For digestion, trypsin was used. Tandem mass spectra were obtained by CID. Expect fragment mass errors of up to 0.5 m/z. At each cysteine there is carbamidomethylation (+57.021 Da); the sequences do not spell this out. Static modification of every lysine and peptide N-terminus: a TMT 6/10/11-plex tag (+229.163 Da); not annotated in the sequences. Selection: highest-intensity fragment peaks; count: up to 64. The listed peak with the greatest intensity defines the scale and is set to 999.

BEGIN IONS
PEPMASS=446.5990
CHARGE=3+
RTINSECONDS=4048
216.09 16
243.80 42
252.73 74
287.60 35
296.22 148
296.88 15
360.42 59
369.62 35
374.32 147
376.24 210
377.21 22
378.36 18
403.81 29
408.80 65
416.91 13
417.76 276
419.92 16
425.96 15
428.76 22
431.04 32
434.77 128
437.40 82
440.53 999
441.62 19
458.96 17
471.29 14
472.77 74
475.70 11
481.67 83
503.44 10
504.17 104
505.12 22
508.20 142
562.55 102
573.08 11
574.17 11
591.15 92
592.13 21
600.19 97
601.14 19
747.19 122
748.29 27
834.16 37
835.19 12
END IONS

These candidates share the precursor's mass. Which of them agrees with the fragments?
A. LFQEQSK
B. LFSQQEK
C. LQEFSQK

C
Ion matches (b and y): 5 for A, 3 for B and 10 for C.

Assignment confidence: probable, 95%
Ions assigned:
- y1, 376.24
- y2, 504.17
- y2^2, 252.73
- y3, 591.15
- y3^2, 296.22
- y4^2, 369.62
- b3, 600.19
- b4, 747.19
- b4^2, 374.32
- b5, 834.16
- b5^2, 417.76
- b6^2, 481.67
- b5-18^2, 408.80
- b6-18^2, 472.77
- parent-18^3, 440.53
- y1 13C, 377.21
- y2 13C, 505.12
- y3 13C, 592.13
- b3 13C, 601.14
- b4 13C, 748.29
- b5 13C, 835.19